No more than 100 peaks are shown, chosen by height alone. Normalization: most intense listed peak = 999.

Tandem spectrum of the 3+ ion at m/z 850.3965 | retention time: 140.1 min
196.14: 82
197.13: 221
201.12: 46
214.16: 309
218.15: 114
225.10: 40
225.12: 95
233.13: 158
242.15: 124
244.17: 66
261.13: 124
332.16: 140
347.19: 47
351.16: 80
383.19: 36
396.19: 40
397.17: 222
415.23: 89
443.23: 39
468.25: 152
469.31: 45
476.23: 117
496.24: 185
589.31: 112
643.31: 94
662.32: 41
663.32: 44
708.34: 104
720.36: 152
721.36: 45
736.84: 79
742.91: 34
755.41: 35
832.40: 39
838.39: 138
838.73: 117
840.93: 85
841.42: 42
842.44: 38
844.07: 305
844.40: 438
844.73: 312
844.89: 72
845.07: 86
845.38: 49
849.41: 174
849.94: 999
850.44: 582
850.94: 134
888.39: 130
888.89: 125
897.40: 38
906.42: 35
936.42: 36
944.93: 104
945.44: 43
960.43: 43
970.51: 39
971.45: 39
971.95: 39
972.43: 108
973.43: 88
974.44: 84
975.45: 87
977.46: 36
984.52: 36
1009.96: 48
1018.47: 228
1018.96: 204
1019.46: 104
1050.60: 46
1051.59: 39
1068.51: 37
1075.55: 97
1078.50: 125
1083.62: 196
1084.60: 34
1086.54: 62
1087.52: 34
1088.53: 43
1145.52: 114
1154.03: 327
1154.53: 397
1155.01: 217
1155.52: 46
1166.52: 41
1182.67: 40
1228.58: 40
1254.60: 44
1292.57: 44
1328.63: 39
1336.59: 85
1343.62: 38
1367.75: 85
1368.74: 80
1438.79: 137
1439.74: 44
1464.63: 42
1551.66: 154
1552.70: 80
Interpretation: QIGDVFISHSQEETQEMLEEAK as its M+1 isotope
Match confidence: 75%
Could also be: Q(deam)IGDVFISHSQEETQEMLEEAK (prob. 10%)
A deamidated peptide is hard to tell from a heavier isotope of the unmodified one.
Source protein: Prefoldin subunit 4 (PFDN4, Q9NQP4)
Location: 70-91
Protein's organism: Homo sapiens
Measured neutral mass: 2548.168 Da (M+1 peak)
Explained peaks for the first candidate:
| m/z | ion |
|---|---|
| 201.12 | y2-NH3 |
| 214.16 | a2 |
| 218.15 | y2 |
| 225.10 | SH internal |
| 225.12 | b2-NH3 |
| 242.15 | b2 |
| 347.19 | y3 |
| 396.19 | b4-H2O |
| 397.17 | b4-NH3 |
| 476.23 | y4 |
| 496.24 | b5-NH3 |
| 589.31 | y5 |
| 643.31 | b6-NH3 |
| 662.32 | b12-H2O 2+ |
| 720.36 | y6 |
| 755.41 | b7-H2O |
| 844.07 | parent-H2O 3+ |
| 844.40 | parent-H2O 3+ iso1 |
| 844.73 | parent-H2O 3+ iso2 |
| 844.89 | y14 2+ |
| 845.07 | parent-H2O 3+ iso3 |
| 845.38 | y14 2+ iso1 |
| 888.39 | y15 2+ |
| 888.89 | y15 2+ iso1 |
| 936.42 | y16-NH3 2+ |
| 944.93 | y16 2+ |
| 960.43 | y8-NH3 |
| 977.46 | y8 |
| 1009.96 | y17-NH3 2+ |
| 1018.47 | y17 2+ |
| 1018.96 | y17 2+ iso1 |
| 1019.46 | y17 2+ iso2 |
| 1078.50 | y9 |
| 1145.52 | y20-NH3 2+ |
| 1154.03 | y20 2+ |
| 1154.53 | y20 2+ iso1 |
| 1336.59 | y11 |
| 1464.63 | y12 |
| 1551.66 | y13 |

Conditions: This one is from Homo sapiens. Experimental condition: material: cell lysate tryptic digest; method: 1D RP UHPLC-MS/MS, 240 min gradient. Frag. method: HCD.